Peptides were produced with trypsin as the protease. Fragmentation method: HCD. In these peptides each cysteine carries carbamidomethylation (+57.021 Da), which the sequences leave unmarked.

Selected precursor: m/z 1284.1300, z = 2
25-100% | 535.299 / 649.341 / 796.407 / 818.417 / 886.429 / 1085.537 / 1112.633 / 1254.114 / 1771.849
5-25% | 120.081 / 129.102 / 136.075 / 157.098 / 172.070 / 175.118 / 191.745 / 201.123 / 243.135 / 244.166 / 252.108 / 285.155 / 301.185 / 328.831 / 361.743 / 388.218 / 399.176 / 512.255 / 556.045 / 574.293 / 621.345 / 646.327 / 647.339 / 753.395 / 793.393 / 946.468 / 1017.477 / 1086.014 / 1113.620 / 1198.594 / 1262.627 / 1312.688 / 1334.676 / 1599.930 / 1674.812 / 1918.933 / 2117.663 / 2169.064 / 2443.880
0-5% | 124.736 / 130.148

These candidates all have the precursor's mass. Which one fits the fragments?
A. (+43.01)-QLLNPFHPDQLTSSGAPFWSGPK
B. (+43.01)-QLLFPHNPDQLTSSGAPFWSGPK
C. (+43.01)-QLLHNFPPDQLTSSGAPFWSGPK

Candidate C. Per candidate, the matched b and y ions number 12 for A, 12 for B and 18 for C.

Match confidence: 99%
Peak annotations: 244.166 -> y_2; 301.185 -> y_3; 388.218 -> y_4; 574.293 -> y_5; 818.417 -> y_7; 946.468 -> y_9; 1334.676 -> y_13; 1674.812 -> y_16; 1771.849 -> y_17; 886.429 -> y_17^2; 1918.933 -> y_18; 1085.537 -> y_20^2; 1198.594 -> y_22^2; 172.070 -> b_1; 285.155 -> b_2; 535.299 -> b_4; 649.341 -> b_5; 796.407 -> b_6; 129.102 -> y_1-H2O; 621.345 -> a_5; 252.108 -> int HN; 399.176 -> int HNF; 120.081 -> imm. F